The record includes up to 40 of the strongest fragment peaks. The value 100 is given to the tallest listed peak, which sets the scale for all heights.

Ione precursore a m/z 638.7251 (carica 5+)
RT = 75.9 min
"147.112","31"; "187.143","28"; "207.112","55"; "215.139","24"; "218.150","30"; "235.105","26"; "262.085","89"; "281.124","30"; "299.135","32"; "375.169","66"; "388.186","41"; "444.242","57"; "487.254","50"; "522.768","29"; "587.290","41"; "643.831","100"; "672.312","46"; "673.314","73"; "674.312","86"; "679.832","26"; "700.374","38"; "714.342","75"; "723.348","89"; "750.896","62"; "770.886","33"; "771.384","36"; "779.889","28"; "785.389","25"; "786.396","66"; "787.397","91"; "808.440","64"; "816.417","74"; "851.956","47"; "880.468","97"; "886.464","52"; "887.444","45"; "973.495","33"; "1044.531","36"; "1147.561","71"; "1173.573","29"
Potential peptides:
1. SFTPHQQAHIPNSIMTILEASGKQEPEAK, probability 99%
Chemical formula: C139H221N39O45S; Calculated monoisotopic mass: 3188.5924 Da; Precursor error: -1.0 ppm; Source protein: Symplekin (SYMPK, Q92797); Organism: Homo sapiens; Measured neutral mass: 3188.589 Da
Fragment ions:
"147.112","31" <y_1>; "187.143","28" <int. TI-CO>; "207.112","55" <a_2>; "215.139","24" <int. TI>; "218.150","30" <y_2>; "235.105","26" <b_2>; "262.085","89" <unassigned>; "281.124","30" <int. PNS-H2O>; "299.135","32" <int. PNS>; "375.169","66" <unassigned>; "388.186","41" <unassigned>; "444.242","57" <y_4>; "487.254","50" <y_9^2>; "522.768","29" <y_10^2>; "587.290","41" <y_11^2>; "643.831","100" <y_12^2>; "672.312","46" <unassigned>; "673.314","73" <unassigned>; "674.312","86" <unassigned>; "679.832","26" <b_12^2>; "700.374","38" <y_13^2>; "714.342","75" <b_13-H2O^2>; "723.348","89" <b_13^2>; "750.896","62" <y_14^2>; "770.886","33" <b_14-H2O^2>; "771.384","36" <b_14-NH3^2>; "779.889","28" <b_14^2>; "785.389","25" <unassigned>; "786.396","66" <unassigned>; "787.397","91" <unassigned>; "808.440","64" <unassigned>; "816.417","74" <y_15^2>; "851.956","47" <unassigned>; "880.468","97" <unassigned>; "886.464","52" <y_8>; "887.444","45" <unassigned>; "973.495","33" <y_9>; "1044.531","36" <y_10>; "1147.561","71" <b_10>; "1173.573","29" <y_11>

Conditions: Species sampled: Homo sapiens. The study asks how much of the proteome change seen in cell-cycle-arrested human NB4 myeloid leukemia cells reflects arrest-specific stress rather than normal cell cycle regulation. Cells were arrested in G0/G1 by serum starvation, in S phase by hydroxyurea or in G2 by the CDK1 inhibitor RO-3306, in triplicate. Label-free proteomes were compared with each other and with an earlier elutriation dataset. Sample conditions: strain: NB4; material: cells; medium: RPMI-1640; method: label-free nanoLC-MS/MS, Q Exactive, Top10 HCD. The sample was digested using trypsin. Dissociation method: HCD.